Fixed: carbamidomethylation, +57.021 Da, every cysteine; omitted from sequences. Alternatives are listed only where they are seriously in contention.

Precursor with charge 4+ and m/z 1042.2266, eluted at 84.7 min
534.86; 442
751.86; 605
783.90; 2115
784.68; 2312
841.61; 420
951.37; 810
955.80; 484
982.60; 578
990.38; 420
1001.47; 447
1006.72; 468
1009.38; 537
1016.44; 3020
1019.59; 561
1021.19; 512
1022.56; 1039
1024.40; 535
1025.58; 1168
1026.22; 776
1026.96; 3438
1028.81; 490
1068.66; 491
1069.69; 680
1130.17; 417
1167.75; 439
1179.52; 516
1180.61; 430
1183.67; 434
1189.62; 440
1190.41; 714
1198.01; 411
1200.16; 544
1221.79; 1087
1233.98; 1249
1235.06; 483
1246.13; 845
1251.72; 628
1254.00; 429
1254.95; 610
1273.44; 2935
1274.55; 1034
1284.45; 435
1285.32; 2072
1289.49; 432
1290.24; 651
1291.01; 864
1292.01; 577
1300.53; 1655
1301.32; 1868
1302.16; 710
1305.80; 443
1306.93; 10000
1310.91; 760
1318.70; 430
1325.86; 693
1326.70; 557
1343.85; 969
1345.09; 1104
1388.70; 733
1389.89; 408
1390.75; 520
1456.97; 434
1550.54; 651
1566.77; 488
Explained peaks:
* 783.90 = y14^2
* 1233.98 = y22^2 or b22-H2O^2
* 1343.85 = y36^3
* 951.37 = b17^2 or b26-NH3^3
* 1388.70 = b12
* 1325.86 = y24^2
* 1290.24 = y23^2
* 1019.59 = y18^2
* 1566.77 = y14
* 1183.67 = y10
* 1198.01 = y21^2
Sequence: HLVGVCYTEEEAKALAEEVEVQDGPNDDGEMFM[Oxidation]RPGK (0.55) or HLVGVCYTEEEAKALAEEVEVQDGPNDDGEM[Oxidation]FMRPGK (0.45)
Protein match: Cytochrome c1, heme protein, mitochondrial (Cyc1, Q9D0M3) | Protein positions: 134-170

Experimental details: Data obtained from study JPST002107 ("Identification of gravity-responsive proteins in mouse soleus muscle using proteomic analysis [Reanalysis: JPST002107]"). Organism: Mus musculus. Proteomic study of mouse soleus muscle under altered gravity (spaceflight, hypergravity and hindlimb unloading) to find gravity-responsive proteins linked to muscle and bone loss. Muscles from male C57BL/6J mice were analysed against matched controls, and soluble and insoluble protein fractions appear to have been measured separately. Conditions of this sample: strain: C57BL/6J; material: soleus muscle; treatment: hindlimb unloading. The protease here was trypsin. Mass spectrometer: LTQ Orbitrap Elite. Low-resolution MS/MS; allow 0.5 m/z on fragment masses.